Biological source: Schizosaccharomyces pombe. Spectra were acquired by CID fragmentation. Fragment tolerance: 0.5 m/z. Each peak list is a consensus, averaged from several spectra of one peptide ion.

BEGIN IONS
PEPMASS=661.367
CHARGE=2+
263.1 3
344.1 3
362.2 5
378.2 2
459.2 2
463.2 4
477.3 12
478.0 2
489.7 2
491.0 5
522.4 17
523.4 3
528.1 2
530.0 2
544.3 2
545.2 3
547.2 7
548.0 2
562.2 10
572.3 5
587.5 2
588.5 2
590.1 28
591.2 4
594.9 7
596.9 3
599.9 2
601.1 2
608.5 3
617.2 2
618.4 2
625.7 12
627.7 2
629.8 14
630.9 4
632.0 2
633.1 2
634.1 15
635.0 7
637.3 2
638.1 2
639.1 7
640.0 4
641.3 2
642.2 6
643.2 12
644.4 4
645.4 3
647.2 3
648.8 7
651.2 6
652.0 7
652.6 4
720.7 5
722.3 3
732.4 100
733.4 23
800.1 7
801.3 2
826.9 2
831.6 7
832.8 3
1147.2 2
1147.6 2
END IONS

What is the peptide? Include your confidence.
LDDFVPIPIHR
Estimated confidence: 99%
Other candidates: -

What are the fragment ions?
m/z 344.1: b3+
m/z 463.2: a4+
m/z 491.0: b4+
m/z 522.4: y4+
m/z 523.4: y4+ M+1
m/z 562.2: a5+
m/z 590.1: b5+
m/z 591.2: b5+ M+1
m/z 732.4: y6+
m/z 733.4: y6+ M+1
m/z 1147.6: b10+

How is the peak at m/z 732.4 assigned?
The peak at m/z 732.4 is y6+: the last 6 residues (PIPIHR), charge 1+.

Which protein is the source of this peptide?
Protein kinase gsk3 (gsk3, Q10452), residues 373 to 383.

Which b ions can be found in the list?
b3, b4, b5 and b10.

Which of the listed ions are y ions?
y4 and y6.